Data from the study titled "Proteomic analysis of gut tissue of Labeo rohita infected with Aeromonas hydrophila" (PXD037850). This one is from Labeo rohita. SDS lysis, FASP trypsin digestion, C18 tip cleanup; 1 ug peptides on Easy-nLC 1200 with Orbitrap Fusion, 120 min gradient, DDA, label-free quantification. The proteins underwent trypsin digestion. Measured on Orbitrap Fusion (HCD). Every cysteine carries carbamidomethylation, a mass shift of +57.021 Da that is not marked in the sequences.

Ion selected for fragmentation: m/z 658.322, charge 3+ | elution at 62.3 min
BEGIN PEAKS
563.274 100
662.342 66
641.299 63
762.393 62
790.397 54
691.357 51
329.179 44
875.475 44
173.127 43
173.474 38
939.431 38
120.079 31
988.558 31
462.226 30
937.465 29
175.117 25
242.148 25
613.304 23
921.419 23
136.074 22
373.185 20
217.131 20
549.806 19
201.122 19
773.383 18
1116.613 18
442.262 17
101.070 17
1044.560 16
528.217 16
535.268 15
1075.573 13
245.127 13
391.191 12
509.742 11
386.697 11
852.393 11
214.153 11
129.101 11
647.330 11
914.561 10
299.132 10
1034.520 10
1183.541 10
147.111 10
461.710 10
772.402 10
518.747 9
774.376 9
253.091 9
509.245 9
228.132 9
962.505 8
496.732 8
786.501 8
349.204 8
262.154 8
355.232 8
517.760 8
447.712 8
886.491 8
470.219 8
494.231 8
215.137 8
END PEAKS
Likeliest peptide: FGGEHIPNSPFQVTATDR (prob. 0.99)
Modifications: none; Molecular formula: C87H129N25O28; Explained intensity: 53%; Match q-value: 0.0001; Stretches of unproven order: F1-H5, P7-N8, T16-D17
Peaks accounted for: [(563.274, "y5"), (662.342, "y6"), (641.299, "b6"), (790.397, "y7"), (939.431, "b9"), (120.079, "Imm-F"), (462.226, "y4"), (937.465, "y8"), (175.117, "y1"), (613.304, "a6"), (921.419, "b9-H2O"), (373.185, "y3-H2O"), (217.131, "internal PF-CO"), (773.383, "y7-NH3"), (101.070, "Imm-Q"), (528.217, "b5"), (245.127, "internal PF"), (391.191, "y3"), (509.742, "b10-H2O 2+"), (386.697, "y7-H2O 2+"), (852.393, "b8"), (299.132, "internal PNS"), (1034.520, "y9"), (1183.541, "b11"), (461.710, "b9-NH3 2+"), (518.747, "b10 2+"), (509.245, "y9-NH3 2+"), (228.132, "internal QV"), (517.760, "y9 2+"), (470.219, "b9 2+")]
Probable co-eluting peptide: TVQLLAGVADTTK (2+), giving y1 147.111, b2 201.122, b3 329.179, y3 349.204, b4 442.262, y5 535.268, y7 691.357, y8 762.393, y9 875.475, y10 988.558, y11 1116.613